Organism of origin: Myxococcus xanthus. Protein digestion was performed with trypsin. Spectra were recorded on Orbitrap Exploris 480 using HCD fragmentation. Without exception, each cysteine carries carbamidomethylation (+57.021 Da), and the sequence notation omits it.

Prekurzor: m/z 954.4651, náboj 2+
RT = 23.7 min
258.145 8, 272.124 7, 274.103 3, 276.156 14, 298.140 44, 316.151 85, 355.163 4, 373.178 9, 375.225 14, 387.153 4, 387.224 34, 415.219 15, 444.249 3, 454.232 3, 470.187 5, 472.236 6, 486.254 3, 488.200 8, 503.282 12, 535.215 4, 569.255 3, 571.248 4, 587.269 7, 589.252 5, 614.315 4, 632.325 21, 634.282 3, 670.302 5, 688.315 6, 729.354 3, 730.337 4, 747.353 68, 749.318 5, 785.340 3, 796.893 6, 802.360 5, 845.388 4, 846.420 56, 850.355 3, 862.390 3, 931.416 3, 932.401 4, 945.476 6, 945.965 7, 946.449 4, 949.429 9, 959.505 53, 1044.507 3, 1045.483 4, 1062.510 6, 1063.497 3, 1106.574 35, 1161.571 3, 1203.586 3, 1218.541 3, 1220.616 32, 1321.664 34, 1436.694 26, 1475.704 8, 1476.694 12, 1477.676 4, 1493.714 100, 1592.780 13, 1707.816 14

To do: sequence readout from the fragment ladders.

Precursor (2+) at m/z 954.4651: neutral mass 1906.916 Da.

y ladder as read from the C-terminus, with water plus a proton (19.018) as the base:
y2 276.156: +257.138 = a mass that would fit E + K, or R + T
y3 375.225: +99.069 = V
y4 503.282: +128.057 = Q
y5 632.325: +129.043 = E
y6 747.353: +115.028 = D
y7 846.420: +99.067 = V
y8 959.505: +113.085 = L/I
y9 1106.574: +147.069 = F
y10 1220.616: +114.042 = N
y11 1321.664: +101.048 = T
y12 1436.694: +115.030 = D
y13 1493.714: +57.020 = G
y14 1592.780: +99.066 = V
y15 1707.816: +115.036 = D
Last y ion to MH+: 200.11 = a mass that would fit L/I + S, or T + V

The b ions, taken from the N-terminus, build up from a proton (1.007):
b(n) 316.151: +315.144 = a gap of unknown composition
b(n) 415.219: +99.068 = V
b(n) 472.236: +57.017 = G
b(n) 587.269: +115.033 = D
b(n) 688.315: +101.046 = T
b(n) 802.360: +114.045 = N
b(n) 949.429: +147.069 = F
b(n) 1062.510: +113.081 = L/I
b(n) 1161.571: +99.061 = V

Reading, N- to C-terminus: [gap 200.11]DVGDTNFLVDEQV[gap 257.138] (unresolved stretches are given as masses). I and L are not distinguished.

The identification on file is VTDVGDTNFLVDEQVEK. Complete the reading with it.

200.11: VT, 200.116 by calculation
257.138: EK, 257.138 by calculation
Peptide mass: 1906.916 Da (calculated).

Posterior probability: 99%
What each peak is: {"276.156": "y2+", "375.225": "y3+", "503.282": "y4+", "632.325": "y5+", "747.353": "y6+", "846.420": "y7+", "959.505": "y8+", "1106.574": "y9+", "1220.616": "y10+", "1321.664": "y11+", "1436.694": "y12+", "1493.714": "y13+", "1592.780": "y14+", "796.893": "y14++", "1707.816": "y15+", "316.151": "b3+", "415.219": "b4+", "472.236": "b5+", "587.269": "b6+", "688.315": "b7+", "802.360": "b8+", "949.429": "b9+", "1062.510": "b10+", "1161.571": "b11+", "258.145": "y2-H2O+", "486.254": "y4-NH3+", "614.315": "y5-H2O+", "1203.586": "y10-NH3+", "1475.704": "y13-H2O+", "1476.694": "y13-NH3+", "298.140": "b3-H2O+", "454.232": "b5-H2O+", "569.255": "b6-H2O+", "670.302": "b7-H2O+", "931.416": "b9-H2O+", "932.401": "b9-NH3+", "1044.507": "b10-H2O+", "1045.483": "b10-NH3+", "387.224": "a4+", "444.249": "a5+", "272.124": "int DVG", "274.103": "int GDT", "387.153": "int DVGD"}